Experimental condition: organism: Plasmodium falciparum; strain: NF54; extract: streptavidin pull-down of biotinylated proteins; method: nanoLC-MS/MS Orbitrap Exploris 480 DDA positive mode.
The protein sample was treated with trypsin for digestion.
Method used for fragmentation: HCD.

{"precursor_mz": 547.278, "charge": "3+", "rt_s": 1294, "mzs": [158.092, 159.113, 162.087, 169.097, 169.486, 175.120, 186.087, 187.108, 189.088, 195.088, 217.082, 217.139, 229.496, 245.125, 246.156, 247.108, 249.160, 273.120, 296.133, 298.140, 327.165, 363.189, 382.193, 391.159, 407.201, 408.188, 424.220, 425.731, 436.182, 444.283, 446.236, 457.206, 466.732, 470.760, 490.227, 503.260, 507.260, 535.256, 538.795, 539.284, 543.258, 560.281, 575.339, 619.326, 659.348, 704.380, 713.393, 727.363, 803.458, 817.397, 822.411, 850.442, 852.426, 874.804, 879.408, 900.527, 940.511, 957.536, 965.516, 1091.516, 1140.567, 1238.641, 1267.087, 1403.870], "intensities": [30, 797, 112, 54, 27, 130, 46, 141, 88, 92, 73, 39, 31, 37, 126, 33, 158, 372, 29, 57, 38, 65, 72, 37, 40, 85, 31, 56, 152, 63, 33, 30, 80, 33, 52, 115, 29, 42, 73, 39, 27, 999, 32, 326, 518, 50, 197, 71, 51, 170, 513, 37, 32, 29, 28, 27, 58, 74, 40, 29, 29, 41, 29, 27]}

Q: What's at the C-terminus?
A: Residue: lysine (K).

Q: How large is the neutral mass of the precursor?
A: 1638.812 Da, which is the difference m/z − 1.00728 multiplied by 3.

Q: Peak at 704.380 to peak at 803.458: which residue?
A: The gap equals 99.078 and corresponds to valine (V), which has a residue mass of 99.068.

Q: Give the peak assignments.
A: y3 363.19, y5 575.34, y6 704.38, y7 803.46, y8 940.51, y8^2 470.76, y11^2 619.33, y13^2 727.36, b2 187.11, b2-18 169.10, a2 159.11, internal EPA 298.14

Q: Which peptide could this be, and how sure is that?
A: SVSEPAEHVEIVSEK (0.99)

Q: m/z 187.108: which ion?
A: For m/z 187.108, the assignment is b2: the first 2 residues (SV), charge 1+.

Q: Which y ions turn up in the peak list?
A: y3, y5, y6, y7, y8, y11 and y13.

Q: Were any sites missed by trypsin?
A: Missed sites: 0.